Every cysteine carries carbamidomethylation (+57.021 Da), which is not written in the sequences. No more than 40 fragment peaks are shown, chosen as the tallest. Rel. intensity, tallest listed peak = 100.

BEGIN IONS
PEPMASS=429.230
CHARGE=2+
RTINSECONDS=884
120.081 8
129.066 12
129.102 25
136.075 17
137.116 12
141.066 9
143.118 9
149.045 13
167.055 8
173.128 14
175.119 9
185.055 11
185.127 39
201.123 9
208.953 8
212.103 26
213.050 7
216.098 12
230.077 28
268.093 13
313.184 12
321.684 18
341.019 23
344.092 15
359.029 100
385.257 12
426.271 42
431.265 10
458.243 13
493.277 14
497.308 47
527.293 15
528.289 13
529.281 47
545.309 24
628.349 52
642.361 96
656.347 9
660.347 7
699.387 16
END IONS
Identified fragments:
- y1 +R[Label:13C(6)15N(4)], 185.127
- y3 +IC, 458.243
- y4 +A, 529.281
- y5 +V, 628.349
- y6 +A, 699.387
- b2-H2O, 141.066
- b3-H2O, 212.103
Candidate: GTAVAICR[Label:13C(6)15N(4)] 0.99
PTMs: a heavy SILAC label on R8; Elemental formula: C28[13C]6H62N8[15N]4O11S; Monoisotopic mass: 856.4464 Da; Intensity explained: 23%; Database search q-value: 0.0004; Neutral mass: 856.445 Da

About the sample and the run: The biological source of the sample is Homo sapiens. The study asks how the stress granule nucleator G3BP1 partitions mRNAs and proteins under arsenite-induced oxidative stress in prostate cancer PC-3 cells. For proteomics, APEX proximity labelling compared heavy SILAC cells expressing APEX-G3BP1 with light SILAC cells expressing empty APEX vector, with or without arsenite. Biotinylated proteins were pulled down with streptavidin and the light and heavy samples were mixed per run. Recorded for this sample: strain: PC-3; material: cells; extract: streptavidin pull-down of APEX-biotinylated proteins; silac mix: light empty-vector APEX control and heavy APEX-G3BP1. Cleaved with trypsin. Instrument and fragmentation method: Orbitrap Fusion Lumos, HCD.